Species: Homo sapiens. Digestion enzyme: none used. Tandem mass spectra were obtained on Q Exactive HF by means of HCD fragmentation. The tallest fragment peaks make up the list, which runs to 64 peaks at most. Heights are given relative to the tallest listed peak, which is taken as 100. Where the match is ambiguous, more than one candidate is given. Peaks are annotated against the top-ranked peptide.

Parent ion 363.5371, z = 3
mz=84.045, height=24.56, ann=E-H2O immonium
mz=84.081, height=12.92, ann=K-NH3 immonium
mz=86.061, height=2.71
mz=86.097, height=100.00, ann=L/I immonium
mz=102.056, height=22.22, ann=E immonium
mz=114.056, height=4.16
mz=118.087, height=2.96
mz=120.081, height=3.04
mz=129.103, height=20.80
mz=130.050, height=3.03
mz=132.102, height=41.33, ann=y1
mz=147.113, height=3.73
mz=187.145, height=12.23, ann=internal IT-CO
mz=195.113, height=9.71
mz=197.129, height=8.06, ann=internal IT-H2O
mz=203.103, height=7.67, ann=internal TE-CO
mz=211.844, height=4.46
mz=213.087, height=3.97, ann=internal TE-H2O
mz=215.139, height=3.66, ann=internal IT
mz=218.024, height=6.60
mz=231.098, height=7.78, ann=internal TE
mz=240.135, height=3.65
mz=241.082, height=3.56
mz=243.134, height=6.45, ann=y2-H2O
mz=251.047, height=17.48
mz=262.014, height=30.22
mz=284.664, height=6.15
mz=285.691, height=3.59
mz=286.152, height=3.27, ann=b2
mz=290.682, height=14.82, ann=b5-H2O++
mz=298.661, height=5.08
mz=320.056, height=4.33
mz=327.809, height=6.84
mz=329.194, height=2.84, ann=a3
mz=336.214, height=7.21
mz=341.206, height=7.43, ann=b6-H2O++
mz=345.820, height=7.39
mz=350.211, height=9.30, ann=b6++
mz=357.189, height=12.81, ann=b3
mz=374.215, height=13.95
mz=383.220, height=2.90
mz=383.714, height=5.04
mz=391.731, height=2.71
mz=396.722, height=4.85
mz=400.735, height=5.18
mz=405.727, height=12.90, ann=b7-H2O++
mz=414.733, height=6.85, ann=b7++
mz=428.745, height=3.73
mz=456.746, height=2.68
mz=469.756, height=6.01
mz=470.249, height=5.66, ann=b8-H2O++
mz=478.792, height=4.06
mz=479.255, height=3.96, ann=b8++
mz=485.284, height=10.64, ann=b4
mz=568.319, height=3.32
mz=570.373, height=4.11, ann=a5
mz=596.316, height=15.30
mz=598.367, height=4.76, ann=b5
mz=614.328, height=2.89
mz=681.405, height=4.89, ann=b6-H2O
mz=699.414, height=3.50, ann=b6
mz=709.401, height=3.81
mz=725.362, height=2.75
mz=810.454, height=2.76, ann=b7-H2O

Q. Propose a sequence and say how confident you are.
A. REAKITEEL
Confidence: secure

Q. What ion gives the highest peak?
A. At m/z 86.097 the ion is L/I immonium, which denotes the immonium ion of leucine or isoleucine.

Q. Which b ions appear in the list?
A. b2, b3, b4, b5, b6, b7 and b8.

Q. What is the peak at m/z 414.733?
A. Peak at m/z 414.733, assigned b7++: the first 7 residues (REAKITE), charge 2+.

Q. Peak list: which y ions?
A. y1.